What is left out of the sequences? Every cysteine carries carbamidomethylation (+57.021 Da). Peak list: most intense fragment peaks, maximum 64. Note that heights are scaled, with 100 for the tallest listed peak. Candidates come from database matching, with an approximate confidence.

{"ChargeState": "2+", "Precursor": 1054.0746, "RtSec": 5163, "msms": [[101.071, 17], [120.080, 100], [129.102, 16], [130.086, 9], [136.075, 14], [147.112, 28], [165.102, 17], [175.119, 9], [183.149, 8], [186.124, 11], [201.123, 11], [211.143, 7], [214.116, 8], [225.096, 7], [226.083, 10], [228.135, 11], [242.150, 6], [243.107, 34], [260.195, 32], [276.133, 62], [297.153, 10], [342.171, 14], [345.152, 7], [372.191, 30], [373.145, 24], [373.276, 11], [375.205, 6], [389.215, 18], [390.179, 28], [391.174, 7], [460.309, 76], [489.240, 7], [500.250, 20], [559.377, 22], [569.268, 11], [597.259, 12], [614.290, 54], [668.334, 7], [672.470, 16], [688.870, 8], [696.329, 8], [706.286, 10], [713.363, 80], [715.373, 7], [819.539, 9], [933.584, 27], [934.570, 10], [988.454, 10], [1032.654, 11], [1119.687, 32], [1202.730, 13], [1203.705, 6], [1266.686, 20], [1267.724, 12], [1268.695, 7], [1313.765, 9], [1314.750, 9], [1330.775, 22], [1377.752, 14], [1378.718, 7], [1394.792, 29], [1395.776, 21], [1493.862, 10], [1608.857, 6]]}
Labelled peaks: 147.112 is y(1) +K, 260.195 is y(2) +L, 373.276 is y(3) +L, 460.309 is y(4) +S, 559.377 is y(5) +V, 672.470 is y(6) +L, 819.539 is y(7) +F, 933.584 is y(8) +N, 1032.654 is y(9) +V, 1119.687 is y(10) +S, 1394.792 is y(12) +QM(ox), 1493.862 is y(13) +V, 372.191 is b(3) +(pyro)-QLF, 500.250 is b(4) +Q, 614.290 is b(5) +N, 713.363 is b(6) +V, 988.454 is b(8) +QM(ox), 129.102 is y(1)-H2O, 130.086 is y(1)-NH3, 1330.775 is y(12)-CH4SO, 1377.752 is y(12)-NH3, 597.259 is b(5)-NH3, 696.329 is b(6)-NH3, 186.124 is int(NV-CO), 201.123 is int(SL), 214.116 is int(NV), 228.135 is int(VQ), 243.107 is int(QN), 276.133 is int(FQ), 375.205 is int(NFL), 390.179 is int(FQN), 101.071 is imm. Q, 120.080 is imm. F
Ranking: {"(pyro)-QLFQNVQM(ox)SVNFLVSLLK": "likely, 70%", "(pyro)-QIFQNVQM(ox)SVNFLVSLLK": "long shot, 25%"}

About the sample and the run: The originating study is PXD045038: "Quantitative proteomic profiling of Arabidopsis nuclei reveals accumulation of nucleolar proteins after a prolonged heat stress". Source species: Arabidopsis thaliana. The sample: strain: Col-0; material: seedling nuclei; time: 15-day-old seedlings; medium: MS medium with 1% sucrose; extract: nuclear protein extract. The protease here was trypsin. Mass spectrometer: Q Exactive Plus.